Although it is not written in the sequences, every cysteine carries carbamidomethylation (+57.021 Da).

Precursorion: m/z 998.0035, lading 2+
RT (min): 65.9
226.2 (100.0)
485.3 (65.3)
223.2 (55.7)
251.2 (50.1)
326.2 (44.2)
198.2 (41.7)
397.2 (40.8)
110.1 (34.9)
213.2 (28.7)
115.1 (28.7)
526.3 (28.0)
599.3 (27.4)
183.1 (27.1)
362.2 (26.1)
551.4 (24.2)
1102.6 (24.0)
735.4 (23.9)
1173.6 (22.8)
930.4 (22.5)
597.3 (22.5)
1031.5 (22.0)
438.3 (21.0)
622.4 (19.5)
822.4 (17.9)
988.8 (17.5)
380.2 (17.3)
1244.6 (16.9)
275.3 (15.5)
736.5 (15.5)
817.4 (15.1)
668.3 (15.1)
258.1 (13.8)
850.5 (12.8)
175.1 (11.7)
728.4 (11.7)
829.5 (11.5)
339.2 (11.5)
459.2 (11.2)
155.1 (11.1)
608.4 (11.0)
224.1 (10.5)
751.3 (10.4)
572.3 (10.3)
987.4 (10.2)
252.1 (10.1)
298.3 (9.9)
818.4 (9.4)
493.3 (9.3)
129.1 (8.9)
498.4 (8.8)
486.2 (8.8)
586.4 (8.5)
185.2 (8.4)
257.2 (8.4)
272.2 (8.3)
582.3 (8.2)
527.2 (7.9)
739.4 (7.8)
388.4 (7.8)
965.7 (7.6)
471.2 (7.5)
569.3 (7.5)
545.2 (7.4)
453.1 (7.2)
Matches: {"(+26.02)-AQPDLAEAAATTTENPLQK": "strong, 90%"}
Modified residues: an acetaldehyde adduct on the N-terminus; Calculated mass: 1993.9956 Da; Precursor mass error: -1.6 ppm; Explained intensity: 43%; Cleavages seen: 15 of 18; Measured neutral mass: 1993.992 Da; Order taken from the database: A1-Q2, P3-D4, Q18-K19
Ion assignments: y1-H2O at 129.1; a2 at 198.2; b2 at 226.2; y2-H2O at 257.2; y2-NH3 at 258.1; y2 at 275.3; y3 at 388.4; b4 at 438.3; y4 at 485.3; y4 iso1 at 486.2; b5 at 551.4; y5-NH3 at 582.3; y5 at 599.3; b6 at 622.4; y6 at 728.4; b7 at 751.3; b8 at 822.4; y7 at 829.5; y8 at 930.4; y9 at 1031.5; y10 at 1102.6; y11 at 1173.6; y12 at 1244.6

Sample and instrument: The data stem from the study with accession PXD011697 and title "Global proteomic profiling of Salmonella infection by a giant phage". The analysed material came from Salmonella phage SPN3US. Conditions of this sample: material: cells; medium: M9CA medium with glucose. Proteins were subjected to digestion with trypsin. For these measurements the instrument was Orbitrap Fusion Lumos. The fragment scans are low resolution (about ±0.5 m/z).